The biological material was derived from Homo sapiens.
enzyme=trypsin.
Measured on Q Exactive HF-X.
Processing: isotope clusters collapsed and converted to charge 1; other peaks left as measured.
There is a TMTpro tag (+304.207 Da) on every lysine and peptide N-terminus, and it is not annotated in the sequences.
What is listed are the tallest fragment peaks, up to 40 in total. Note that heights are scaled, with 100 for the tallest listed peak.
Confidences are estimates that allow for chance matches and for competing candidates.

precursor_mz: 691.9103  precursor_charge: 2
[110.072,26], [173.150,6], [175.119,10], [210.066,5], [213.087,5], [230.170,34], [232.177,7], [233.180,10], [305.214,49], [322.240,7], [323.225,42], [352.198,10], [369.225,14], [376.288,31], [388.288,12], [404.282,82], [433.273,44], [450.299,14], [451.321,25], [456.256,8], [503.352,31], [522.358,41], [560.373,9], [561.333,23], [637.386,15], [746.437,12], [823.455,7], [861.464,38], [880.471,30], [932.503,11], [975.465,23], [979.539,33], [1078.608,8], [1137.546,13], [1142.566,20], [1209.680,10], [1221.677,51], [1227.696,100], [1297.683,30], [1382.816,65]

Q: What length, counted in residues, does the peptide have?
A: It contains 8 residues.

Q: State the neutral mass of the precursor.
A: Neutral mass = 2 × (m/z − 1.00728) = 1381.806 Da.

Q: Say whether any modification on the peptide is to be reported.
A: No, none.

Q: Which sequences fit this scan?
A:
1) VVGGEDAK: 0.99

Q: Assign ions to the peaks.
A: 305.21 = tag ion | 376.29 = a1 | 404.28 = b1 | 451.32 = y1 | 503.35 = b2 | 522.36 = y2 | 560.37 = b3 | 637.39 = y3 | 746.44 = b5 | 823.46 = y5 | 861.46 = b6 | 880.47 = y6 | 932.50 = b7 | 979.54 = y7 | 1382.82 = p

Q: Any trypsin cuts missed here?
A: Zero.